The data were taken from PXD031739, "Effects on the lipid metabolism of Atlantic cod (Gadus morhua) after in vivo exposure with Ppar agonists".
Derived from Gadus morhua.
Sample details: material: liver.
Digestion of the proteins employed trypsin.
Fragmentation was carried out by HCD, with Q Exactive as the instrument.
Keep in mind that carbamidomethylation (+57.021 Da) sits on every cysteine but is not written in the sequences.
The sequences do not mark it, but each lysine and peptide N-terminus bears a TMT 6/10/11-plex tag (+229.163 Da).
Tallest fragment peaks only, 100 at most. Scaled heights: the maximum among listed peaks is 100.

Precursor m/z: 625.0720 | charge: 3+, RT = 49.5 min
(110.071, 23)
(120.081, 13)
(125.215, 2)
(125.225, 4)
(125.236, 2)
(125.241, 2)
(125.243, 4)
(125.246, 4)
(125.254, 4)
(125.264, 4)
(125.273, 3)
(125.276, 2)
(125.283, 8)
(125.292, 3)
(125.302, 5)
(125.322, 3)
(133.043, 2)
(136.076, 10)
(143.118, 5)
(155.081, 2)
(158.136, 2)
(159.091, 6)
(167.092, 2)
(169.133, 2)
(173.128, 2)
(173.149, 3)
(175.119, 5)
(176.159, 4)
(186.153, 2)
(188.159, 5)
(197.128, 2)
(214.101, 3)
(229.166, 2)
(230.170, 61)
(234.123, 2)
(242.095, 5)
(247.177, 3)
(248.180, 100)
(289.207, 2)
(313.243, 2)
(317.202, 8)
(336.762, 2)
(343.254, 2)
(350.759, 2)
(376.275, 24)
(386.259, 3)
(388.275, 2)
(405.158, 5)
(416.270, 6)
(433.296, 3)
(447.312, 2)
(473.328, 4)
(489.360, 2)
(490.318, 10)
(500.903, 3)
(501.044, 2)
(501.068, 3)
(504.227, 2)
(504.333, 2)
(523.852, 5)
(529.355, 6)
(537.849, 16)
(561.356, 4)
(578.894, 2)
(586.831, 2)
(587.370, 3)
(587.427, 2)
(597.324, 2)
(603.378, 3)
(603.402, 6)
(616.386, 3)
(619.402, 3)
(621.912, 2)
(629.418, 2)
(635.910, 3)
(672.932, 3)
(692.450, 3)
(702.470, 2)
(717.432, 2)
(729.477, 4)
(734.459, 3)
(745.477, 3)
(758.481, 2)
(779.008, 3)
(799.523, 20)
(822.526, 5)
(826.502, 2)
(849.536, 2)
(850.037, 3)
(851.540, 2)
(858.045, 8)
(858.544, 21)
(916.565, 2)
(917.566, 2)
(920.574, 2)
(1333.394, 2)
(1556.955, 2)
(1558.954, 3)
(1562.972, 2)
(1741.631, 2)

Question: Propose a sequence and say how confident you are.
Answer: SVLSTKPVLNK (confident, 99%)

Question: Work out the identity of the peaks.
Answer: [(230.17, "whole tag"), (289.21, "a1"), (317.20, "b1"), (376.28, "y1"), (388.28, "a2"), (416.27, "b2"), (490.32, "y2"), (529.36, "b3"), (537.85, "b6++"), (578.89, "y6++"), (603.40, "y3"), (616.39, "b4"), (619.40, "precursor-NH3+++"), (629.42, "y7++"), (635.91, "b8++"), (672.93, "y8++"), (692.45, "b9++"), (702.47, "y4"), (717.43, "b5"), (729.48, "y9++"), (779.01, "y10++"), (799.52, "y5")]

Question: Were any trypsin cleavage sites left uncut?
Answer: No.

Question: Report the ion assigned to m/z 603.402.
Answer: Identity of m/z 603.402: y3 - the last 3 residues (LNK), charge 1+.

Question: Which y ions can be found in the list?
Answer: y1, y2, y3, y4, y5, y6, y7, y8, y9 and y10.